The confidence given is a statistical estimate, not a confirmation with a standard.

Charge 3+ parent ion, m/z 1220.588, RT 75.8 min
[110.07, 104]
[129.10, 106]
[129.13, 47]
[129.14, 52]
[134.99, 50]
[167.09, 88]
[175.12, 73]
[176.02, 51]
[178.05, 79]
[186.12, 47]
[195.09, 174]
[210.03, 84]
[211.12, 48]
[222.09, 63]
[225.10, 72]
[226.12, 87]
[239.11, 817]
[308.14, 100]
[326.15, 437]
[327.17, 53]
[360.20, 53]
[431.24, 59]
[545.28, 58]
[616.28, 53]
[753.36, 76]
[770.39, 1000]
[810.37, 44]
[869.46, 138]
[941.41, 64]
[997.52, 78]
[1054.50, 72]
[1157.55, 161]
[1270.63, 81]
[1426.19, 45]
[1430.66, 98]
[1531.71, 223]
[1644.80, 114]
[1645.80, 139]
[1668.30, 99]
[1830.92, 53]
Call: THSPQTSAMLFTVDNEAGKITC(cam)LC(cam)QVPQNAANR (prob. 0.99)
Elemental formula: C152H247N47O52S3
Explained intensity: 81%
Cleavages seen: 17 of 32
From protein: Alanine--tRNA ligase, cytoplasmic (Aars1, Q8BGQ7)
Protein's organism: Mus musculus
Neutral mass: 3658.742 Da
Residues whose order the peaks leave open: T1-H2, P4-A8, F11-K19, P27-Q28, A31-N32
Fragment assignments: {"y1": 175.12, "y3": 360.20, "y4": 431.24, "y5": 545.28, "y7": 770.39, "y8": 869.46, "y9": 997.52, "y10": 1157.55, "y11": 1270.63, "y12": 1430.66, "y13": 1531.71, "y14": 1644.80, "b2": 239.11, "b3": 326.15, "b8": 810.37, "b9": 941.41, "b10": 1054.50, "y7-NH3": 753.36, "b3-H2O": 308.14, "a2": 211.12, "internal-GK": 186.12, "internal-HS": 225.10, "internal-PQ": 226.12, "internal-PQT": 327.17, "internal-PQTSAM": 616.28, "Imm-H": 110.07, "y14 M+1": 1645.80}

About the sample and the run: Organisms in this study: Acyrthosiphon pisum and Mus musculus. The sample: material: tissue membrane protein fraction (pooled TMT mix of six tissues); tmt channels: kidney, heart, brain, liver, brown adipose tissue, white adipose tissue (2 replicates each), tissue mixture; extract: SDC-ACE enriched de-palmitoylated peptides; method: TMTpro labelling, high pH RP fractionation, Orbitrap Exploris 480, HCD; fraction: high pH fraction 01. The proteins underwent trypsin digestion. Fragmentation used: HCD.